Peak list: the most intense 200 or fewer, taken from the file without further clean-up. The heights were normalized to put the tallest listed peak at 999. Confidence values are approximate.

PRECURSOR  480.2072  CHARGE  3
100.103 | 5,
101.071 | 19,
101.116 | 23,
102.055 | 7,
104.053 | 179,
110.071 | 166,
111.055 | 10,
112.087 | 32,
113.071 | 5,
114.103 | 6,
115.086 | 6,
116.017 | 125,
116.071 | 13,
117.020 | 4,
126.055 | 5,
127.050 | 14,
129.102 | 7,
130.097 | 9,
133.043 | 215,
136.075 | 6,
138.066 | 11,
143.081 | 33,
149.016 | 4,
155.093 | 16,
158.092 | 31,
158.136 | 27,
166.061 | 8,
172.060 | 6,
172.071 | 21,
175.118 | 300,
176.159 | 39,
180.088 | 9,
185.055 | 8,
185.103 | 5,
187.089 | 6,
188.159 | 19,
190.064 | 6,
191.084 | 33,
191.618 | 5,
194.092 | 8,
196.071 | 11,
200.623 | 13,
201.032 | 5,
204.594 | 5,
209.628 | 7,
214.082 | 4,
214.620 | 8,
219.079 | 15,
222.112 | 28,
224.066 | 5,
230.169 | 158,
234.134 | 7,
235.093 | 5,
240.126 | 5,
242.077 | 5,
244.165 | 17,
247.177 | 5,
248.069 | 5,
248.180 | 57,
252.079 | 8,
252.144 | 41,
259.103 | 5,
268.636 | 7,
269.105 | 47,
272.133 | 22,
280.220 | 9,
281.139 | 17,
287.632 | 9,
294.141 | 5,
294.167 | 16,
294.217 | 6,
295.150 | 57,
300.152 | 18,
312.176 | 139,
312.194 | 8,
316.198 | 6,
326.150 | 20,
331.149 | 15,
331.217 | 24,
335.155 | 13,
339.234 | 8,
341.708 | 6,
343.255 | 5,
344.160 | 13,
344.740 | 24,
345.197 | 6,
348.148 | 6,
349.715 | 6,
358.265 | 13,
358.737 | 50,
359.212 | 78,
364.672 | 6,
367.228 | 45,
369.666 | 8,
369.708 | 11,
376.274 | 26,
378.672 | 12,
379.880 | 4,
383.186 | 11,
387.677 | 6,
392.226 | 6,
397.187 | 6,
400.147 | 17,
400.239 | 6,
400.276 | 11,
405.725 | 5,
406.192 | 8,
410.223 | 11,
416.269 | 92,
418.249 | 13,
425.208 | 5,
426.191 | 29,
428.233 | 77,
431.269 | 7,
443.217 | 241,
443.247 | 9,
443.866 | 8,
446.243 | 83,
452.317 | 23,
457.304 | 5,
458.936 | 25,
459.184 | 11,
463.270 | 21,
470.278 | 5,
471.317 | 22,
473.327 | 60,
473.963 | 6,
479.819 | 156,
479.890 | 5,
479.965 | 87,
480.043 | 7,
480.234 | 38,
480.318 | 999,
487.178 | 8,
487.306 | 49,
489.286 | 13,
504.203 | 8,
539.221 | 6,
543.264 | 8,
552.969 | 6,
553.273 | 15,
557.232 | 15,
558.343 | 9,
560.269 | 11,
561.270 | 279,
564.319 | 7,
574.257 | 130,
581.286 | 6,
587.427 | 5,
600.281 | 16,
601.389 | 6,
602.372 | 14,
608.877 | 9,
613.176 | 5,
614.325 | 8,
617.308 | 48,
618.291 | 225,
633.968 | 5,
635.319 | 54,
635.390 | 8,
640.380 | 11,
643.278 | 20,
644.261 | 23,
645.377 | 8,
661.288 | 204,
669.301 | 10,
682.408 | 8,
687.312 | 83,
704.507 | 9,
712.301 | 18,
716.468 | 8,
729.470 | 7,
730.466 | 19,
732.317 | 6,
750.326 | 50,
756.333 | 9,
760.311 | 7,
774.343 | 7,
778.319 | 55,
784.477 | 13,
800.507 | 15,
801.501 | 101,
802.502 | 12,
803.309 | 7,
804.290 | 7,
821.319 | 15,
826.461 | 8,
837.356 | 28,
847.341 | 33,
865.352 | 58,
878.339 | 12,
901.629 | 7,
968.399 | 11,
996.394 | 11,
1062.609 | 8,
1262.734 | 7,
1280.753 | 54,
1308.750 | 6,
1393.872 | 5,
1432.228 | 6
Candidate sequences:
* [+229.1629]-ESDGC[+57.0215]SMMHR [0.99]
Mods: a TMT 6/10/11-plex tag on the N-terminus and carbamidomethylation on C5; Molecular formula: C52[13C]4H92N17[15N]O20S3; Calculated mass: 1437.6002 Da; Mass error: -0.3 ppm; Intensity explained: 48%; Cleavages seen: 9 of 9; Residues the ladder does not order: none
Interpreted peaks:
- Imm-E, 102.055
- Imm-M, 104.053
- Imm-H, 110.071
- Imm-R-NH3, 112.087
- Imm-C(cam), 133.043
- y1-NH3, 158.092
- y1, 175.118
- int SM-CO, 191.084
- int SM, 219.079
- y3²⁺, 222.112
- whole tag, 230.169
- int C[+57.0215]S, 248.069
- int MH, 269.105
- y4²⁺, 287.632
- y2-H2O, 294.167
- y2-NH3, 295.150
- y2, 312.176
- y5²⁺, 331.149
- a1, 331.217
- b1, 359.212
- int MMH, 400.147
- a2, 418.249
- y3-H2O, 425.208
- y3-NH3, 426.191
- b2-H2O, 428.233
- y3, 443.217
- b2, 446.243
- int SMMH, 487.178
- b3-H2O, 543.264
- y4-NH3, 557.232
- b3, 561.270
- y4, 574.257
- b4-H2O, 600.281
- b4, 618.291
- y5-H2O, 643.278
- y5-NH3, 644.261
- y5, 661.288
- a5, 750.326
- b5-H2O, 760.311
- b5, 778.319
- y6-H2O, 803.309
- y6-NH3, 804.290
- y6, 821.319
- a6, 837.356
- b6-H2O, 847.341
- b6, 865.352
- y7, 878.339
- a7, 968.399
- b7, 996.394

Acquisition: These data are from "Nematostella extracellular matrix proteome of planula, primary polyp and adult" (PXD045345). Sampled organism(s): Nematostella vectensis. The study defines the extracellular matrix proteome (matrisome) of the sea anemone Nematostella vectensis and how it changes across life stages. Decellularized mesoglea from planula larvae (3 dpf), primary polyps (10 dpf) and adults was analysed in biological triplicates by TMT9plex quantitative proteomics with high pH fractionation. Conditions of this sample: material: decellularized mesoglea (extracellular matrix). Cleaved with trypsin. Measurements were performed with Q Exactive as the instrument.